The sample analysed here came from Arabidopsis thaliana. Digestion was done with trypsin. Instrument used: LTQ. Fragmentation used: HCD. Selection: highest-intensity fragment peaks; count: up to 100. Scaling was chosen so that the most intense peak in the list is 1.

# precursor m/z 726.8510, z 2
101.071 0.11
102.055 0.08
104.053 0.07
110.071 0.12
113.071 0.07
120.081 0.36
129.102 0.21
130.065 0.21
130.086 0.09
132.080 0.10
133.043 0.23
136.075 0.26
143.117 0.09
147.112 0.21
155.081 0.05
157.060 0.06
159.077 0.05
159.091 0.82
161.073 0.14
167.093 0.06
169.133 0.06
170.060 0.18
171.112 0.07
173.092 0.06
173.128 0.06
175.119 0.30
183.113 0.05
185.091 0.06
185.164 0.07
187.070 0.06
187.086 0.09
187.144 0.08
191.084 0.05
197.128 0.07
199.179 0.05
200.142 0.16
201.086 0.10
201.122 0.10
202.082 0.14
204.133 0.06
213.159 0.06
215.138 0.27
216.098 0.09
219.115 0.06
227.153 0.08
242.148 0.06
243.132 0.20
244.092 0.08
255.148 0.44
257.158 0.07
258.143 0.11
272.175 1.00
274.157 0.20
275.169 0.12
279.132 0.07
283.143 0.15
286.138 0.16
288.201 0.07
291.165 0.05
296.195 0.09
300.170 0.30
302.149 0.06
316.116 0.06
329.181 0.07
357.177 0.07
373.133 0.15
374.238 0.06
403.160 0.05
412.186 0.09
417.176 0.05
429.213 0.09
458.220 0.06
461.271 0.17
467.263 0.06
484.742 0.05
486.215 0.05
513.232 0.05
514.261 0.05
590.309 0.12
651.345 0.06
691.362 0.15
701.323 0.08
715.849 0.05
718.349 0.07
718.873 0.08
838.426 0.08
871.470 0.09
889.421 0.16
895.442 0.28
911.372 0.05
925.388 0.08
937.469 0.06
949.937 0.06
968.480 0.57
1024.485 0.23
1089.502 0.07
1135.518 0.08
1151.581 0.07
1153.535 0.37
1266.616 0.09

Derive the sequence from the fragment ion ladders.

Since the precursor at m/z 726.8510 has charge 2+, its neutral mass is 1451.687 Da.

y fragments, read from the C-terminus, starting with one water and one proton (19.018):
y1 147.112: +128.094 = K
y2 275.169: +128.057 = Q
y3 374.238: +99.069 = V
y4 461.271: +87.033 = S
y5 590.309: +129.038 = E
y6 691.362: +101.053 = T
y7 838.426: +147.064 = F
y8 895.442: +57.016 = G
y9 1024.485: +129.043 = E
y10 1153.535: +129.050 = E
y11 1266.616: +113.081 = L/I
Subtracting the last y ion from MH+: 186.08 = W

b fragments, read from the N-terminus, starting with one proton (1.007):
b2 300.170: +299.163 = a gap consistent with L/I + W
b3 429.213: +129.043 = E

The matched peptide reads WLEEGFTESVQK and has a calculated mass of 1451.693 Da. Caveat: nothing in these steps tells L from I.

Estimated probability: 99%
Assignments: 101.071 -> immonium Q | 102.055 -> immonium E | 120.081 -> immonium F | 129.102 -> y1-H2O | 130.086 -> y1-NH3 | 147.112 -> y1 | 159.091 -> immonium W | 257.158 -> y2-H2O | 258.143 -> y2-NH3 | 272.175 -> a2 | 275.169 -> y2 | 300.170 -> b2 | 374.238 -> y3 | 429.213 -> b3 | 461.271 -> y4 | 590.309 -> y5 | 691.362 -> y6 | 838.426 -> y7 | 895.442 -> y8 | 1024.485 -> y9 | 1135.518 -> y10-H2O | 1153.535 -> y10 | 1266.616 -> y11